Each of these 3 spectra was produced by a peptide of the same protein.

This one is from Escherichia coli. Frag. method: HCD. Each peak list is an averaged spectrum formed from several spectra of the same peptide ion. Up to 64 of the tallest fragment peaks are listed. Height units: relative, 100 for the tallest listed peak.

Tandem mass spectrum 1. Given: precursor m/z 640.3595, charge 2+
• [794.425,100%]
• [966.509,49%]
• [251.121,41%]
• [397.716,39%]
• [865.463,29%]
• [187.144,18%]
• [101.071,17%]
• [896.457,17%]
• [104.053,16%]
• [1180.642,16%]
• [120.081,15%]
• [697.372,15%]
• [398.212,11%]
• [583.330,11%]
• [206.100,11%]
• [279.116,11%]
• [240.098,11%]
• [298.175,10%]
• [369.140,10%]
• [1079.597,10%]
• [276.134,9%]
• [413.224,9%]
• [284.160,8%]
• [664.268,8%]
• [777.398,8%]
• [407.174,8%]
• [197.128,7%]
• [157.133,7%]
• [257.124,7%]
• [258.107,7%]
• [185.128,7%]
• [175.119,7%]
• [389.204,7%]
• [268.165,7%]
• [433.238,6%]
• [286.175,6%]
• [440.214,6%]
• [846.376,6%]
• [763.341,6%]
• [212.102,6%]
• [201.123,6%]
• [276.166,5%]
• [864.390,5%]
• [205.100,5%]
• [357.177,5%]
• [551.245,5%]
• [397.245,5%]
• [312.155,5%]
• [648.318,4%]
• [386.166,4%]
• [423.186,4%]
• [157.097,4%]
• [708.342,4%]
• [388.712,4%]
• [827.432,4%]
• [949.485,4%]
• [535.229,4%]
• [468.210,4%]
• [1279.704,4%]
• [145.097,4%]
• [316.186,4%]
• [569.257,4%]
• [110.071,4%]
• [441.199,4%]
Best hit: VTITAPNGLHTR
Conf.: near certain, 99%
Alternatives: n/a
Ions assigned:
ion	m/z
imm(H)	110.07
y1	175.12
b2	201.12
internal PN	212.10
internal ITA-H2O	268.17
y2	276.17
internal ITA	286.18
internal TIT-H2O	298.18
internal TIT	316.19
y7-H2O++	388.71
y7-NH3++	389.20
b4-H2O	397.25
y7++	397.72
y7++ iso1	398.21
y3	413.22
y8++	433.24
y7-NH3	777.40
y7	794.43
y8	865.46
y9-NH3	949.49
y9	966.51
y10	1079.60
y11	1180.64
precursor	1279.70

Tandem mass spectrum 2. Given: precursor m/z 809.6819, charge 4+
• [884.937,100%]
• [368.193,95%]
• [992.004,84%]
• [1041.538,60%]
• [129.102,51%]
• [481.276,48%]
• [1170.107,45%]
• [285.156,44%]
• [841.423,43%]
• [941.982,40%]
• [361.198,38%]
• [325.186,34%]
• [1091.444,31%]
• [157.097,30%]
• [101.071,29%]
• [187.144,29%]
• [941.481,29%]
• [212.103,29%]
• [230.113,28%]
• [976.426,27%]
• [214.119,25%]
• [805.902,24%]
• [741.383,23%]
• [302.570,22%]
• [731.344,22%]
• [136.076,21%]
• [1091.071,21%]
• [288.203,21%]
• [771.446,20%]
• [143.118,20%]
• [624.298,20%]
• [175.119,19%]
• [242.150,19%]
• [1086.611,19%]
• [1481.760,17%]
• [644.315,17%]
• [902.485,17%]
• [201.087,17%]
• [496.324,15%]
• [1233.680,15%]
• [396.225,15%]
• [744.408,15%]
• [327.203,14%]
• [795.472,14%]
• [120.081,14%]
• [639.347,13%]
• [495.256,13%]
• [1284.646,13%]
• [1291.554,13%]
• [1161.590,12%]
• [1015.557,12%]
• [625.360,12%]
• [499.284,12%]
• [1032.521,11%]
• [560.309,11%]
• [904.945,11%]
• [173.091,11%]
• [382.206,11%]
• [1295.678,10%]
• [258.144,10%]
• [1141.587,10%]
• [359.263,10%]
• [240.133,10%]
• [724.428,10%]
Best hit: LQT(+42.01)LGLTQGTVVTISAEGEDEQKAVEHLVK
Conf.: near certain, 99%
Alternatives: n/a
Ions assigned:
ion	m/z
imm(Q)	101.07
y1-H2O	129.10
internal AE-CO	173.09
internal AE	201.09
internal TQ-H2O	212.10
internal TQ	230.11
internal GTV-H2O	240.13
b2	242.15
internal GTV	258.14
y3	359.26
y4	496.32
y5	625.36
y11-H2O++	639.35
y6	724.43
y13++	741.38
y7	795.47
y14++	805.90
y15++	841.42
y16++	884.94
y17++	941.48
y17++ iso1	941.98
y18++	992.00
y19-H2O++	1032.52
y19++	1041.54
y20++	1091.07
y21++	1141.59
y22-NH3++	1161.59
y22++	1170.11
y24++	1284.65
y13	1481.76

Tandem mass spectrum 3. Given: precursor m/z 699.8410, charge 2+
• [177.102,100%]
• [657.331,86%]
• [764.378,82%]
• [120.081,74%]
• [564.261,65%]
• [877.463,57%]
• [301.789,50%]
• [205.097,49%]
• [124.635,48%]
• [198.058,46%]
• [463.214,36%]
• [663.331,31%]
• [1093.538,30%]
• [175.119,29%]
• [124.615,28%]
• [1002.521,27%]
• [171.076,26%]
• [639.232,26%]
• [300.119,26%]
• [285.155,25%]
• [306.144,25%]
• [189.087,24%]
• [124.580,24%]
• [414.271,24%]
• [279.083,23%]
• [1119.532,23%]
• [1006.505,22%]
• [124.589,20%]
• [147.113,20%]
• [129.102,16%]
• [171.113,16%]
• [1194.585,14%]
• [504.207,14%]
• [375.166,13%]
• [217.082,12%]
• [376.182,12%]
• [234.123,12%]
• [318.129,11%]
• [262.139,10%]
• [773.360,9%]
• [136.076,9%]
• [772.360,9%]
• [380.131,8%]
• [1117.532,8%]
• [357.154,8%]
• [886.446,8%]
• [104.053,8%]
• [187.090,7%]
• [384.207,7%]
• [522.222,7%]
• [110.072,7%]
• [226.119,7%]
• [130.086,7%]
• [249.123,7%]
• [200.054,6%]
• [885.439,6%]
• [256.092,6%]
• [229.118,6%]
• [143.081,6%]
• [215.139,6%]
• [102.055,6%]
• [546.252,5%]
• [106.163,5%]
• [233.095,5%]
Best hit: GFTSEITVTSNGK(+58.01)
Conf.: near certain, 99%
Alternatives: n/a
Ions assigned:
ion	m/z
imm(E)	102.06
imm(F)	120.08
internal TS-H2O	171.08
a2	177.10
internal TS	189.09
b2	205.10
internal IT	215.14
internal SE	217.08
internal FT	249.12
y2	262.14
internal TSE-H2O	300.12
b3	306.14
internal TSE	318.13
b4-H2O	375.17
y3	376.18
y4	463.21
b5-H2O	504.21
b5	522.22
y5-H2O	546.25
y5	564.26
y6	663.33
y7	764.38
y8	877.46
y9	1006.51
y10	1093.54
b11-H2O	1119.53

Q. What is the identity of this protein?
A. Phosphocarrier protein HPr (ptsH, P0AA04).

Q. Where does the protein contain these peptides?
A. VTITAPNGLHTR (6-17), GFTSEITVTSNGK (28-40), LQTLGLTQGTVVTISAEGEDEQKAVEHLVK (50-79).

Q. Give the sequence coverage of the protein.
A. Covered: 55 of 85 residues = 65%.